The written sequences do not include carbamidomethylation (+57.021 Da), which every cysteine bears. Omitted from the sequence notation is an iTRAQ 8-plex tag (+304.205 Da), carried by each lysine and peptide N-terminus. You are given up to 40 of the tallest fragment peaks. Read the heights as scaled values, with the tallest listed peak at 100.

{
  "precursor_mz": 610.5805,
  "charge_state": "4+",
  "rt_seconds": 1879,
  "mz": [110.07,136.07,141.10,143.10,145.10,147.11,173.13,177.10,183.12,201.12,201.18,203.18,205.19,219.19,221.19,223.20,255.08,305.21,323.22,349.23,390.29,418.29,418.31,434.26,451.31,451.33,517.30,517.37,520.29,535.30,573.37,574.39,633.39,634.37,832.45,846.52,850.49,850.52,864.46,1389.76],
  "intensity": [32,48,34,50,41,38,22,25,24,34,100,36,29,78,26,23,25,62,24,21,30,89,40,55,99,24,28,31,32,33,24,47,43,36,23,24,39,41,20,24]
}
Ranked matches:
  IVGFEVTPNSINHEFK	probable
Calculated monoisotopic mass: 2438.3419 Da
Mass error: -20.1 ppm
Cleavages seen: 5 of 15
Measured neutral mass: 2438.293 Da
Order not shown by the fragments: I1-V2, F4-E5, V6-T7, P8-F15
Marked peaks:
- 451.31: y1
- 574.39: b3
- 850.49: b5
- 110.07: imm(H)
- 517.37: b2
- 1389.76: y9

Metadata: Organism: Arachis hypogaea. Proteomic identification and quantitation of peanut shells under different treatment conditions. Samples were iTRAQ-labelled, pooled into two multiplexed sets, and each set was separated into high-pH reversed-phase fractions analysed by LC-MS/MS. Conditions of this sample: run type: fraction series; material: shell; extract: high-pH reversed-phase peptide fraction; itraq channels: mixed treatment conditions. Protease for the digest: trypsin. Mass spectrometer used: TripleTOF 5600.